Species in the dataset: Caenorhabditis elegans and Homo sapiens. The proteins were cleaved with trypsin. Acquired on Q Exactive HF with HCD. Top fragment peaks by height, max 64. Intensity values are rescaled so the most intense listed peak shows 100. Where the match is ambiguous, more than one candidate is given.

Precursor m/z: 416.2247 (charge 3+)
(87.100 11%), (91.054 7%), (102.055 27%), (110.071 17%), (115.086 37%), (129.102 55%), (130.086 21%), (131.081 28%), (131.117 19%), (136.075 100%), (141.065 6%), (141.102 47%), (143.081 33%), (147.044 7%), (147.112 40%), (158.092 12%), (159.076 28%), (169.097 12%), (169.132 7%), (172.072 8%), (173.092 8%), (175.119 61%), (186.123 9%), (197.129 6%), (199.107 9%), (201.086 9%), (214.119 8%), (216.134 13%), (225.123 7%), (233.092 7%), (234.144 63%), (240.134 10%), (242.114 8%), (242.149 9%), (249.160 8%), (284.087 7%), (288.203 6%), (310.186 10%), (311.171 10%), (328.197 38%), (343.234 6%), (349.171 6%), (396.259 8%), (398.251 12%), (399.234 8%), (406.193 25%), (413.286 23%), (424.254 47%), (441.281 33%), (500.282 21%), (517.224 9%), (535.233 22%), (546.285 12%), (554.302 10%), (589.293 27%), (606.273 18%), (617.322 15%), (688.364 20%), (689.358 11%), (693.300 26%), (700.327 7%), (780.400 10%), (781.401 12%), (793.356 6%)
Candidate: [Carbamidomethyl]-KAAIISAEGDSK (confidence 0.70) or K[Carbamidomethyl]AAIISAEGDSK (confidence 0.20)
The site of the modification is ambiguous.
Protein match: Prohibitin 1 (PHB1, P35232) | Precursor neutral mass: 1245.652 Da
Peaks accounted for, assuming the first: y1 = 147.112; y2 = 234.144; y3 = 349.171; y4 = 406.193; y5 = 535.233; y6 = 606.273; y7 = 693.300; b1 = 186.123; b3 = 328.197; b4 = 441.281; y1-H2O = 129.102; y1-NH3 = 130.086; y2-H2O = 216.134; y5-H2O = 517.224; b2-NH3 = 240.134; b3-H2O = 310.186; b3-NH3 = 311.171; b4-NH3 = 424.254; a4 = 413.286; imm(E) = 102.055